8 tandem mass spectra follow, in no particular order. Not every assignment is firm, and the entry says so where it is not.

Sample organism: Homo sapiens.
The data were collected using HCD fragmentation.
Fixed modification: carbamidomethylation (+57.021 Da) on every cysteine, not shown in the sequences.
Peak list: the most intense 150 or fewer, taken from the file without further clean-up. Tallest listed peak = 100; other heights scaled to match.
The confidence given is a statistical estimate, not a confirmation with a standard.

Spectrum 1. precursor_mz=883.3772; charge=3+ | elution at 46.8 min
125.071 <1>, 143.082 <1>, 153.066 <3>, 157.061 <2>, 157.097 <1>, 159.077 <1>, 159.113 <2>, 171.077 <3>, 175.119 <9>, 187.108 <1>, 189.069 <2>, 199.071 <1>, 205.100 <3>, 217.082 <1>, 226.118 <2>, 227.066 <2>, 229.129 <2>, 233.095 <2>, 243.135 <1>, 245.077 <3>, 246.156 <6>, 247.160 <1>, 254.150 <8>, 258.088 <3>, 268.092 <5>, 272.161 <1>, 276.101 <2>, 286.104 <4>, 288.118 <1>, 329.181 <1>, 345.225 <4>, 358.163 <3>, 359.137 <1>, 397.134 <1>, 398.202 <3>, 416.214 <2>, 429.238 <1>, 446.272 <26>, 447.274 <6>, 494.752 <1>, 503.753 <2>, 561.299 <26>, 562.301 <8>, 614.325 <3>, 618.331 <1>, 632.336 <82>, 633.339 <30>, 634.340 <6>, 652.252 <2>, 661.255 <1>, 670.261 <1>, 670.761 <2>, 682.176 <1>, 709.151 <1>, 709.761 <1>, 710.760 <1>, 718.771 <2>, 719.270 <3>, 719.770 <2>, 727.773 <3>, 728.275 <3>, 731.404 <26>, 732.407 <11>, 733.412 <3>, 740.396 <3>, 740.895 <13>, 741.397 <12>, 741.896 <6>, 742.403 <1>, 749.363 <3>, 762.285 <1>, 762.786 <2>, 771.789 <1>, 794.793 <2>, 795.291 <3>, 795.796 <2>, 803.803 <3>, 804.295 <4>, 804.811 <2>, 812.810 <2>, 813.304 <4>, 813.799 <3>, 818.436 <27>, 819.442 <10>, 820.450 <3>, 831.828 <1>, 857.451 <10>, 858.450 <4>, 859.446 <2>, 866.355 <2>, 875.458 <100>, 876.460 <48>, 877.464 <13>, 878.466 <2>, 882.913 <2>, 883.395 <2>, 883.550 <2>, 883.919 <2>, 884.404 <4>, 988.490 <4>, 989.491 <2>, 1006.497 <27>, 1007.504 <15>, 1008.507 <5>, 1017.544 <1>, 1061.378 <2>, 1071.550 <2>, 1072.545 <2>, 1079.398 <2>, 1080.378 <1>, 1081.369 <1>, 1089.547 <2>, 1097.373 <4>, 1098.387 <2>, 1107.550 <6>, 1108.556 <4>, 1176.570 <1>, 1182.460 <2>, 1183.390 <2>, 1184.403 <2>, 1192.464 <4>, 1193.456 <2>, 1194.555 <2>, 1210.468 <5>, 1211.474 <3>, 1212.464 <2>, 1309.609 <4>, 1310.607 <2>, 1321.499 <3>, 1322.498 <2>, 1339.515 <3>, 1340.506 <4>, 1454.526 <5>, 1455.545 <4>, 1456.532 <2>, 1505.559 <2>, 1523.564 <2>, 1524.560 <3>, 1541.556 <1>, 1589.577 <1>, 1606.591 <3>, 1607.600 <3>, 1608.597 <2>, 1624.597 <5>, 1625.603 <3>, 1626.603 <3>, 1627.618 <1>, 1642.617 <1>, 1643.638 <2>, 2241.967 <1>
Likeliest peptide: [+42.0106]-LGSCSSSSECLEDSTMGSVADTVAR
Match confidence: very strong, 99%
Mass error: +1.9 ppm; Share of listed intensity explained: 75%
Interpreted peaks: 159.113 = int. SV-CO | 175.119 = y1 | 187.108 = int. SV | 189.069 = int. MG | 199.071 = int. SE-H2O | 205.100 = int. TM-CO | 217.082 = int. SE | 227.066 = int. ED-H2O | 229.129 = y2-NH3 | 233.095 = int. TM | 243.135 = int. LE | 245.077 = int. ED | 246.156 = y2 | 247.160 = y2 iso1 | 258.088 = int. MGS-H2O | 272.161 = a3 | 276.101 = int. MGS | 288.118 = int. ADT | 345.225 = y3 | 358.163 = int. LED | 446.272 = y4 | 447.274 = y4 iso1 | 494.752 = y10-H2O++ | 503.753 = y10++ | 561.299 = y5 | 562.301 = y5 iso1 | 614.325 = y6-H2O | 632.336 = y6 | 633.339 = y6 iso1 | 634.340 = y6 iso2 | 731.404 = y7 | 732.407 = y7 iso1 | 733.412 = y7 iso2 | 818.436 = y8 | 819.442 = y8 iso1 | 820.450 = y8 iso2 | 857.451 = y9-H2O | 858.450 = y9-H2O iso1 | 859.446 = y9-H2O iso2 | 875.458 = y9 | 876.460 = y9 iso1 | 877.464 = y9 iso2 | 878.466 = y9 iso3 | 988.490 = y10-H2O | 989.491 = y10-H2O iso1 | 1006.497 = y10 | 1007.504 = y10 iso1 | 1008.507 = y10 iso2 | 1107.550 = y11 | 1108.556 = y11 iso1 | 1176.570 = y12-H2O | 1192.464 = b11-H2O | 1210.468 = b11 | 1211.474 = b11 iso1 | 1309.609 = y13 | 1310.607 = y13 iso1 | 1321.499 = b12-H2O | 1322.498 = b12-H2O iso1 | 1339.515 = b12 | 1523.564 = b14-H2O | 1524.560 = b14-H2O iso1 | 1624.597 = b15-H2O | 1625.603 = b15-H2O iso1 | 1626.603 = b15-H2O iso2 | 1627.618 = b15-H2O iso3 | 1642.617 = b15

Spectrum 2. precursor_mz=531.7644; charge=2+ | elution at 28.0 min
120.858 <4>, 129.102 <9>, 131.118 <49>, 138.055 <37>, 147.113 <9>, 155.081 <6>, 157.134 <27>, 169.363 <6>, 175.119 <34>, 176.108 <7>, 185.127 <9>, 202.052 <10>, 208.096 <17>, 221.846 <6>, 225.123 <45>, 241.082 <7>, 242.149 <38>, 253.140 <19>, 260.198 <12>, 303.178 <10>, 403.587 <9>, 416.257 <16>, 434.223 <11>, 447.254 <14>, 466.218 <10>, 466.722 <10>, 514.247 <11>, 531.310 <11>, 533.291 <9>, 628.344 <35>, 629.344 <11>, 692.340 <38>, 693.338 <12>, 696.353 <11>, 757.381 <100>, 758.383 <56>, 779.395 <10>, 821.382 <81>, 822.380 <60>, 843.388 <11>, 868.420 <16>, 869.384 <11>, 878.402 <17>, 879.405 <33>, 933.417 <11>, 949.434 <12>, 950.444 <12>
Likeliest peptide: LQEEM[+15.9949]LQR
Match confidence: strong, 90%
Mass error: -3.1 ppm; Share of listed intensity explained: 59%
Interpreted peaks: 175.119 = y1 | 225.123 = b2-NH3 | 242.149 = b2 | 303.178 = y2 | 416.257 = y3 | 466.218 = y7-H2O++ | 466.722 = y7-H2O++ iso1 | 628.344 = y5-CH4SO | 629.344 = y5-CH4SO iso1 | 692.340 = y5 | 693.338 = y5 iso1 | 696.353 = b6-CH4SO | 757.381 = y6-CH4SO | 758.383 = y6-CH4SO iso1 | 821.382 = y6 | 822.380 = y6 iso1 | 949.434 = y7 | 950.444 = y7 iso1

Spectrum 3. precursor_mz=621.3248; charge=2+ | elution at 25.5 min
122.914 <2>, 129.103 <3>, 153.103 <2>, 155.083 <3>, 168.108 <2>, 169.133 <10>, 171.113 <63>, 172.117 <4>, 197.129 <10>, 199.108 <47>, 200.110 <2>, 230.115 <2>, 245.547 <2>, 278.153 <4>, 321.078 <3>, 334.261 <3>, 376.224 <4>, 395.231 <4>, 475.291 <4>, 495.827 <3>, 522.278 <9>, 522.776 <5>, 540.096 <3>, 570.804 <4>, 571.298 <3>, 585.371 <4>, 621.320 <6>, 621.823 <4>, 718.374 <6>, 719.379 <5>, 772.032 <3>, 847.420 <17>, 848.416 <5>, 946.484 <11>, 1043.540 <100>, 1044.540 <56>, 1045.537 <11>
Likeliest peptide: TPPVEENVTQK
Match confidence: very strong, 99%
Mass error: +4.1 ppm; Share of listed intensity explained: 90%
Interpreted peaks: 129.103 = y1-H2O | 169.133 = int. PV-CO | 171.113 = a2 | 172.117 = a2 iso1 | 197.129 = int. PV | 199.108 = b2 | 200.110 = b2 iso1 | 230.115 = int. TQ | 278.153 = b3-H2O | 376.224 = y3 | 395.231 = b4 | 475.291 = y4 | 522.278 = y9++ | 522.776 = y9++ iso1 | 570.804 = y10++ | 718.374 = y6 | 719.379 = y6 iso1 | 847.420 = y7 | 848.416 = y7 iso1 | 946.484 = y8 | 1043.540 = y9 | 1044.540 = y9 iso1 | 1045.537 = y9 iso2

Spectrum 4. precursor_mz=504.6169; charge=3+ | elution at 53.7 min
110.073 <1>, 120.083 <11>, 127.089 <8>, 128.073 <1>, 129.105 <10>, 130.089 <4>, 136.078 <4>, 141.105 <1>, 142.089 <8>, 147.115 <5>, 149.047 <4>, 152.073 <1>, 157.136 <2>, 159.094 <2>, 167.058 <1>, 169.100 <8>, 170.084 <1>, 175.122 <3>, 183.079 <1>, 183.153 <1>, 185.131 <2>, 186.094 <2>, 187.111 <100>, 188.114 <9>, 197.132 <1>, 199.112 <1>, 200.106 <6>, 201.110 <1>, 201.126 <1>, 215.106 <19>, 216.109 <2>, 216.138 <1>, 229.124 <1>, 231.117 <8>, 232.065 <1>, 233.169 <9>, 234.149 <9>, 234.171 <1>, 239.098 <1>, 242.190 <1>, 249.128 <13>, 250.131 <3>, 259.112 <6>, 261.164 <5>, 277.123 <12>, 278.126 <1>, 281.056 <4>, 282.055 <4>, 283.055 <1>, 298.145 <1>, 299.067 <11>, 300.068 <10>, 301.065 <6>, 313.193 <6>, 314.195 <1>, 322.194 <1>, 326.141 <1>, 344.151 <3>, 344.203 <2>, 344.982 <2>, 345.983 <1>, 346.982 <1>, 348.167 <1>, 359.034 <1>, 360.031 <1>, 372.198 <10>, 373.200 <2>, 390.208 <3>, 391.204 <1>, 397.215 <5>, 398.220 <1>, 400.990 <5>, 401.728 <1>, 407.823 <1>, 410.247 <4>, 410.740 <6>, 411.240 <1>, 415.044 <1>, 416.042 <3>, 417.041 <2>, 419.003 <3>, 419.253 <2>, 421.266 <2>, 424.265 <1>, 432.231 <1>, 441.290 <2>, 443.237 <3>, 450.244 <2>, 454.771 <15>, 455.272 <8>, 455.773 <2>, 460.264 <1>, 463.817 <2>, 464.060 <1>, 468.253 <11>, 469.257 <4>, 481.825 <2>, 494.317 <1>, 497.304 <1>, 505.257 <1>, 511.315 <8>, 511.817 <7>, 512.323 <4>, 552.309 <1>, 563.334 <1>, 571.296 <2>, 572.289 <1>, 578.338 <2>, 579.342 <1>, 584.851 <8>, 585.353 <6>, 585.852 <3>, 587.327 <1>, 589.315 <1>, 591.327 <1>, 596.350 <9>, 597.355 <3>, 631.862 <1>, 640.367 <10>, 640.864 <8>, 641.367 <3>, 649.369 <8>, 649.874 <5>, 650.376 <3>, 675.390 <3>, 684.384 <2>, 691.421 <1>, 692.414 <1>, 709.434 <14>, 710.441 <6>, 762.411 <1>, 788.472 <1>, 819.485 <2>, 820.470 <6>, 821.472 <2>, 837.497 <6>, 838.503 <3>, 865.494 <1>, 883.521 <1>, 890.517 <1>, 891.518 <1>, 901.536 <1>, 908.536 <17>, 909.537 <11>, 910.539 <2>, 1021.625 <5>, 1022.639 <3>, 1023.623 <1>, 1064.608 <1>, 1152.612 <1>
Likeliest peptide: VDEFLAQLQAKLH
Match confidence: very strong, 99%
Mass error: +9.6 ppm; Share of listed intensity explained: 54%
Interpreted peaks: 110.073 = imm(H) | 120.083 = imm(F) | 157.136 = int. LA-CO | 185.131 = int. LA | 187.111 = a2 | 188.114 = a2 iso1 | 200.106 = int. AQ | 201.110 = int. AQ iso1 | 215.106 = b2 | 216.109 = b2 iso1 | 326.141 = b3-H2O | 344.151 = b3 | 410.740 = y7-NH3++ | 411.240 = y7-NH3++ iso1 | 419.253 = y7++ | 454.771 = y8++ | 455.272 = y8++ iso1 | 455.773 = y8++ iso2 | 511.315 = y9++ | 511.817 = y9++ iso1 | 512.323 = y9++ iso2 | 584.851 = y10++ | 585.353 = y10++ iso1 | 585.852 = y10++ iso2 | 596.350 = y5 | 597.355 = y5 iso1 | 640.367 = y11-H2O++ | 640.864 = y11-H2O++ iso1 | 641.367 = y11-H2O++ iso2 | 649.369 = y11++ | 649.874 = y11++ iso1 | 650.376 = y11++ iso2 | 692.414 = y6-NH3 | 709.434 = y6 | 710.441 = y6 iso1 | 820.470 = y7-NH3 | 821.472 = y7-NH3 iso1 | 837.497 = y7 | 838.503 = y7 iso1 | 891.518 = y8-NH3 | 908.536 = y8 | 909.537 = y8 iso1 | 910.539 = y8 iso2 | 1021.625 = y9

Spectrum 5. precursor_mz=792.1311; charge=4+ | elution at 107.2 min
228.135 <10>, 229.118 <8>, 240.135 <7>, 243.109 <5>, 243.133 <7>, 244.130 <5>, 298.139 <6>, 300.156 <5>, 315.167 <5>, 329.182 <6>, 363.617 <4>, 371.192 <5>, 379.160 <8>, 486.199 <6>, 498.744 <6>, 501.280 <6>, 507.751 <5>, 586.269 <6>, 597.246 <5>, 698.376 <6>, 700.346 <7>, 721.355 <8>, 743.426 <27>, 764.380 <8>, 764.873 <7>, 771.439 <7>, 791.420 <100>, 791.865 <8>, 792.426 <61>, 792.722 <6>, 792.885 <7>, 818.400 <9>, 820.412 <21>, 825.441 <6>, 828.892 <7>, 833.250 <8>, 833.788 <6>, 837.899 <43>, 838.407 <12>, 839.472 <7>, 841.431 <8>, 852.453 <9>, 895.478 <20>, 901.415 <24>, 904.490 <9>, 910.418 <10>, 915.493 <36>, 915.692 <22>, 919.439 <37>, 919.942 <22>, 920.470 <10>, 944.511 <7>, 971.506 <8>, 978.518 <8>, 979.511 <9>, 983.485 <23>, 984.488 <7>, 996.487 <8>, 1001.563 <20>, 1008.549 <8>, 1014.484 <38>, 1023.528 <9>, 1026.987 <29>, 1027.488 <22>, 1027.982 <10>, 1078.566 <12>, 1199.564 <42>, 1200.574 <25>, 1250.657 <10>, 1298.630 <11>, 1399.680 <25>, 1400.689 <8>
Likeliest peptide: AKEPCVESLVSQYFQTVTDYGKDLMEK
Match confidence: very strong, 99%
Mass error: -2.9 ppm; Share of listed intensity explained: 48%
Interpreted peaks: 229.118 = int. VE | 244.130 = int. KD | 315.167 = int. VSQ | 329.182 = b3 | 379.160 = int. SQY | 486.199 = int. EPCV | 498.744 = b9-H2O++ | 507.751 = b9++ | 586.269 = b5 | 700.346 = y12++ | 764.380 = y13++ | 820.412 = y7 | 828.892 = y14-H2O++ | 837.899 = y14++ | 838.407 = y14++ iso1 | 901.415 = b8 | 910.418 = y15-H2O++ | 919.439 = y15++ | 919.942 = y15++ iso1 | 983.485 = y8 | 984.488 = y8 iso1 | 996.487 = b9-H2O | 1014.484 = b9 | 1026.987 = y17++ | 1027.488 = y17++ iso1 | 1027.982 = y17++ iso2 | 1199.564 = y10 | 1200.574 = y10 iso1 | 1298.630 = y11 | 1399.680 = y12 | 1400.689 = y12 iso1

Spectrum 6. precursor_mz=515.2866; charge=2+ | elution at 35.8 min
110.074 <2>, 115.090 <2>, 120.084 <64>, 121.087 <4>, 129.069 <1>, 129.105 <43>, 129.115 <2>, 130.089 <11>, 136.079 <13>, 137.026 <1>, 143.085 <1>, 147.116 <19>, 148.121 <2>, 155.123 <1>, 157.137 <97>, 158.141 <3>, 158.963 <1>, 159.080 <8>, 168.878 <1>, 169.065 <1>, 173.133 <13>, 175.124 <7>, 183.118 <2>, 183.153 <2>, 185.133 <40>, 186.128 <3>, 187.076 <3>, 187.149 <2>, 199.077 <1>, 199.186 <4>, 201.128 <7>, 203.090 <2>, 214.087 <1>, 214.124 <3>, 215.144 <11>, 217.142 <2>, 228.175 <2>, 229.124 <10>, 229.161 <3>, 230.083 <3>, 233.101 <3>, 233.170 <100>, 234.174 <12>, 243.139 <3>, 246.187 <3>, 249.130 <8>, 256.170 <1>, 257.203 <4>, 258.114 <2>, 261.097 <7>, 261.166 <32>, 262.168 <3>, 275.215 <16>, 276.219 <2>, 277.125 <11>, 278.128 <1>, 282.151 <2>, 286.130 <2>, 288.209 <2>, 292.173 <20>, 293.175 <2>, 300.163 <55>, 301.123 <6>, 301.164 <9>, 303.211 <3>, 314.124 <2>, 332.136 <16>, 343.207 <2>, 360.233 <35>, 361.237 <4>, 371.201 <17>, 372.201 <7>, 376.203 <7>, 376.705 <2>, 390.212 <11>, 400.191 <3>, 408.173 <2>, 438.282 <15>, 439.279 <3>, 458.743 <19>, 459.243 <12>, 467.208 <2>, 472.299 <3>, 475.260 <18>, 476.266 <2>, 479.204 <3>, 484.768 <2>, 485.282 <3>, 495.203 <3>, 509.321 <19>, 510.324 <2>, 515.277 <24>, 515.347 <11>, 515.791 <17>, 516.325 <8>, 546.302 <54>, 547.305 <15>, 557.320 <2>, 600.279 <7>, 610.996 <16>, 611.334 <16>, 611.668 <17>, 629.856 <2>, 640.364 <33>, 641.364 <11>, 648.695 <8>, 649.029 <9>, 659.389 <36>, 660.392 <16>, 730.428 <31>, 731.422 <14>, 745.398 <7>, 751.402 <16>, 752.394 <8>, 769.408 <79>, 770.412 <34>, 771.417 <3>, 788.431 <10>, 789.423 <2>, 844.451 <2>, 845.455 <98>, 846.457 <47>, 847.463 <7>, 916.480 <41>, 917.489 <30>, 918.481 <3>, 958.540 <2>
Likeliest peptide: ALDALADGGVK
Match confidence: weak, 60%
Interpreted peaks: 229.124 = y5-H2O++ | 475.260 = y5 | 476.266 = y5 iso1

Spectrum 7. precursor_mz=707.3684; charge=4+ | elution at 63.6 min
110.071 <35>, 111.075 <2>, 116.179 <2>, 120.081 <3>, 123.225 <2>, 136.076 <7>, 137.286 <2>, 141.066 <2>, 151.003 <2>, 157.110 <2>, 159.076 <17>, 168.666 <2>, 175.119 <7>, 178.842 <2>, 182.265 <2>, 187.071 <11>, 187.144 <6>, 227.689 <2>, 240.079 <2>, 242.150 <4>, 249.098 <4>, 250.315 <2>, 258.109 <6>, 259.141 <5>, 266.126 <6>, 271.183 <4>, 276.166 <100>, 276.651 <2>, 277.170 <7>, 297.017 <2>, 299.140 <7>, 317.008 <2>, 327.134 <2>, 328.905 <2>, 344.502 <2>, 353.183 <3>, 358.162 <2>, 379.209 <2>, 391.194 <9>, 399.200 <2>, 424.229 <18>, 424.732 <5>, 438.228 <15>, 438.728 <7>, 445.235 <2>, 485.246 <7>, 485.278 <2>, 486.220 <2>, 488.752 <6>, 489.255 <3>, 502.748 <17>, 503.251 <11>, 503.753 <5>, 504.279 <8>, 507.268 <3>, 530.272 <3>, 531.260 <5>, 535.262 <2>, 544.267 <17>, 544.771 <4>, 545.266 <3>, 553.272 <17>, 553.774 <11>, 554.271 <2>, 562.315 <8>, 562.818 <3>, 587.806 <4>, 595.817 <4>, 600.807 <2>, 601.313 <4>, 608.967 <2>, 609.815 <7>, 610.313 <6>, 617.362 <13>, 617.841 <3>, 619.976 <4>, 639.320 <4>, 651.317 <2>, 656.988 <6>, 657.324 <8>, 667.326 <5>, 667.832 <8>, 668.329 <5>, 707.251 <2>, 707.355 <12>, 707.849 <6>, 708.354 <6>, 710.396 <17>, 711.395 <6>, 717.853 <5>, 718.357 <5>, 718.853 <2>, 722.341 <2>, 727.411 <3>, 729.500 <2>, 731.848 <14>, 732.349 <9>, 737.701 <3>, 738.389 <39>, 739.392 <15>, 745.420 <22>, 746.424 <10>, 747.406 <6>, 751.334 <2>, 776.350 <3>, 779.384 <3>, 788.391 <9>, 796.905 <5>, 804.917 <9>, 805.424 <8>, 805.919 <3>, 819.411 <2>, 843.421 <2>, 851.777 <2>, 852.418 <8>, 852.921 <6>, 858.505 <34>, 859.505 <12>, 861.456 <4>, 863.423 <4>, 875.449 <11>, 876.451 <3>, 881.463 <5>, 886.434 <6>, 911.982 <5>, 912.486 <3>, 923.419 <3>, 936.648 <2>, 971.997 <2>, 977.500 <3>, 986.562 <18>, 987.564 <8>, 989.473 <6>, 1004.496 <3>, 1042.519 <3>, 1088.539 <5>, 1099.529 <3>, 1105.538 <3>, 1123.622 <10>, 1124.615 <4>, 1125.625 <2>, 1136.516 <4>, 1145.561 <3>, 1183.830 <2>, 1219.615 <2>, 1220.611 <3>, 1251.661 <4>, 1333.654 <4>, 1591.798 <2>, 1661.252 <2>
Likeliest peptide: DAAARPGVHETLN[+0.9840]EIQHQLQLLDTR
Match confidence: very strong, 99%
Mass error: +0.9 ppm; Share of listed intensity explained: 73%
Interpreted peaks: 110.071 = imm(H) | 111.075 = imm(H) iso1 | 157.110 = y1-H2O | 159.076 = a2 | 175.119 = y1 | 187.071 = b2 | 242.150 = int. IQ | 258.109 = b3 | 259.141 = y2-NH3 | 266.126 = int. QH | 276.166 = y2 | 277.170 = y2 iso1 | 358.162 = int. LN[+0.9840]E | 379.209 = int. IQH | 391.194 = y3 | 438.228 = b9++ | 438.728 = b9++ iso1 | 485.246 = b5 | 486.220 = int. N[+0.9840]EIQ | 502.748 = b10++ | 503.251 = b10++ iso1 | 503.753 = b10++ iso2 | 504.279 = y4 | 507.268 = int. IQHQ | 544.267 = b11-H2O++ | 544.771 = b11-H2O++ iso1 | 553.272 = b11++ | 553.774 = b11++ iso1 | 554.271 = b11++ iso2 | 562.315 = y9++ | 562.818 = y9++ iso1 | 600.807 = b12-H2O++ | 609.815 = b12++ | 610.313 = b12++ iso1 | 617.362 = y5 | 639.320 = b7 | 656.988 = b18+++ | 657.324 = b18+++ iso1 | 667.326 = b13++ | 667.832 = b13++ iso1 | 668.329 = b13++ iso2 | 710.396 = a8 | 711.395 = a8 iso1 | 727.411 = y6-H2O | 731.848 = b14++ | 732.349 = b14++ iso1 | 738.389 = b8 | 739.392 = b8 iso1 | 745.420 = y6 | 746.424 = y6 iso1 | 747.406 = y12++ | 779.384 = b15-H2O++ | 788.391 = b15++ | 804.917 = y13++ | 805.424 = y13++ iso1 | 805.919 = y13++ iso2 | 843.421 = b16-H2O++ | 852.418 = b16++ | 852.921 = b16++ iso1 | 858.505 = y7 | 859.505 = y7 iso1 | 861.456 = y14++ | 875.449 = b9 | 876.451 = b9 iso1 | 911.982 = y15++ | 912.486 = y15++ iso1 | 986.562 = y8 | 987.564 = y8 iso1 | 1004.496 = b10 | 1105.538 = b11 | 1123.622 = y9 | 1333.654 = b13 | 1591.798 = y13-NH3

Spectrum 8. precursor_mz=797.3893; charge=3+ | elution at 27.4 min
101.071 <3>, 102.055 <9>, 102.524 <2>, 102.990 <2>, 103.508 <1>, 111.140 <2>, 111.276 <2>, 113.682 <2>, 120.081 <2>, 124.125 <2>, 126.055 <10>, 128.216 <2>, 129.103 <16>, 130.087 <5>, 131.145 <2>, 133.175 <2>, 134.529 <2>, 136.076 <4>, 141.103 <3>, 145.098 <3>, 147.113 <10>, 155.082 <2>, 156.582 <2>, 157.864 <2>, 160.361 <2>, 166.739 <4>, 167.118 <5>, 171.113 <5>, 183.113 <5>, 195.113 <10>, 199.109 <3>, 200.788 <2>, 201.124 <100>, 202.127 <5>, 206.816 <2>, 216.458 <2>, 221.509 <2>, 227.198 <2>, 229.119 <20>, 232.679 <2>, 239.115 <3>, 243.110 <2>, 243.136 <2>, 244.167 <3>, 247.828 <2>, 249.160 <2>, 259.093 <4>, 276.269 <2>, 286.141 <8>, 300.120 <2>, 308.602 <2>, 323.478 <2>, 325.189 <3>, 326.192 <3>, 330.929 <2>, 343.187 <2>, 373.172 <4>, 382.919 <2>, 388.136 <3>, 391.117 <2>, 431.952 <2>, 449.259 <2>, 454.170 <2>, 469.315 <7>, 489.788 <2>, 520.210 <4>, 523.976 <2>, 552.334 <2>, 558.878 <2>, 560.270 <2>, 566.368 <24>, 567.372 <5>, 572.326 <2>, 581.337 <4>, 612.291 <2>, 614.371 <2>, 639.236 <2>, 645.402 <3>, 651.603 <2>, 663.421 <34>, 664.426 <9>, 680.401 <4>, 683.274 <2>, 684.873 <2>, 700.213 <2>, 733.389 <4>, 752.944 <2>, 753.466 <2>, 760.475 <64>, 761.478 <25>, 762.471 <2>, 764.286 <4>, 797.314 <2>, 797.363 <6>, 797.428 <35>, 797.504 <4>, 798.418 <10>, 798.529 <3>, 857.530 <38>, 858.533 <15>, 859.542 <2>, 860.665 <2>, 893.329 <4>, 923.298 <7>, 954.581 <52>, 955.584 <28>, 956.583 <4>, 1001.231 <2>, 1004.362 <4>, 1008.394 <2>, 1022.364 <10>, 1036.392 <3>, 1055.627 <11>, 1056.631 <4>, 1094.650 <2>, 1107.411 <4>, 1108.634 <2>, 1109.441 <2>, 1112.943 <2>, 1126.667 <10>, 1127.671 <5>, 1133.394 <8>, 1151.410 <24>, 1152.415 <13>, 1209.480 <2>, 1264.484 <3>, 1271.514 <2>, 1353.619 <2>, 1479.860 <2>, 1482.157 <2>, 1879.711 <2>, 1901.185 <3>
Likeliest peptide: DLGSM[+15.9949]DEEEEIATPPPPPPPKK
Match confidence: very strong, 99%
Mass error: +4.2 ppm; Share of listed intensity explained: 71%
Interpreted peaks: 102.055 = imm(E) | 129.103 = y1-H2O | 130.087 = y1-NH3 | 147.113 = y1 | 167.118 = int. PP-CO | 171.113 = int. LG | 195.113 = int. PP | 199.109 = int. TP | 201.124 = a2 | 202.127 = a2 iso1 | 229.119 = b2 | 243.136 = int. EI | 259.093 = int. EE | 286.141 = b3 | 373.172 = b4 | 388.136 = int. EEE | 469.315 = y4 | 520.210 = b5 | 566.368 = y5 | 567.372 = y5 iso1 | 614.371 = int. PPPPPK | 663.421 = y6 | 664.426 = y6 iso1 | 760.475 = y7 | 761.478 = y7 iso1 | 764.286 = b7 | 857.530 = y8 | 858.533 = y8 iso1 | 859.542 = y8 iso2 | 893.329 = b8 | 954.581 = y9 | 955.584 = y9 iso1 | 956.583 = y9 iso2 | 1004.362 = b9-H2O | 1022.364 = b9 | 1055.627 = y10 | 1056.631 = y10 iso1 | 1126.667 = y11 | 1127.671 = y11 iso1 | 1133.394 = b10-H2O | 1151.410 = b10 | 1152.415 = b10 iso1 | 1264.484 = b11